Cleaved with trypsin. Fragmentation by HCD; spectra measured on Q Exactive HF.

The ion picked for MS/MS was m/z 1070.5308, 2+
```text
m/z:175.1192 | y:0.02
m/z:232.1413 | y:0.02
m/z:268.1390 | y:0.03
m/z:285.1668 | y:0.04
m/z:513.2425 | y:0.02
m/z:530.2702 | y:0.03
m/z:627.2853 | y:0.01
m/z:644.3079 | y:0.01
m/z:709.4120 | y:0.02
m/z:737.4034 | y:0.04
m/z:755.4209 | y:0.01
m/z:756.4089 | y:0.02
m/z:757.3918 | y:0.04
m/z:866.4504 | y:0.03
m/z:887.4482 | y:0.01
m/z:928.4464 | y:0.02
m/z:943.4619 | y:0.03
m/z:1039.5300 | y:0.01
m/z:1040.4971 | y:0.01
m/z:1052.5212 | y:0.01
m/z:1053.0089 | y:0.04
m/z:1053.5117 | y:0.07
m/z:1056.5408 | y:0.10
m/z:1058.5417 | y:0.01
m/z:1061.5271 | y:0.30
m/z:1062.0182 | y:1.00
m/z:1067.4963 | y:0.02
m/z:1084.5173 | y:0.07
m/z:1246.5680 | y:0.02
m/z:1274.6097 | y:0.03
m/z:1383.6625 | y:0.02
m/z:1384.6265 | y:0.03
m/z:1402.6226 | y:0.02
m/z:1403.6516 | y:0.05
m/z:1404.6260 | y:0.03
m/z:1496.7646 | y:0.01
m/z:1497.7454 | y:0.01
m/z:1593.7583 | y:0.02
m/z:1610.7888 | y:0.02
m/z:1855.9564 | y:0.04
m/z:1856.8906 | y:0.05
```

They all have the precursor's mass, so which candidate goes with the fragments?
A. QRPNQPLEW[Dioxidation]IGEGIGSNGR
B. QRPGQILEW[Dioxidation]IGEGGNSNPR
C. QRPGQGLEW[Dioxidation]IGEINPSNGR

C, namely QRPGQGLEW[Dioxidation]IGEINPSNGR. Matches among the b and y ions: 4 for A, 5 for B and 17 for C.

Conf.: probable
Fragment assignments:
y1 175.1192
y2 232.1413
b2-NH3 268.1390
b2 285.1668
y5-NH3 513.2425
y5 530.2702
y6-NH3 627.2853
y6 644.3079
a7 709.4120
b7 737.4034
y7 757.3918
b8 866.4504
y17^2 928.4464
y9 943.4619
y10-NH3 1039.5300
y10 1056.5408
precursor-H2O^2 1061.5271
precursor-NH3^2 1062.0182
b9-NH3 1067.4963
b9 1084.5173
y11 1274.6097
b12 1383.6625
y12 1403.6516
b13 1496.7646
b14-NH3 1593.7583
b14 1610.7888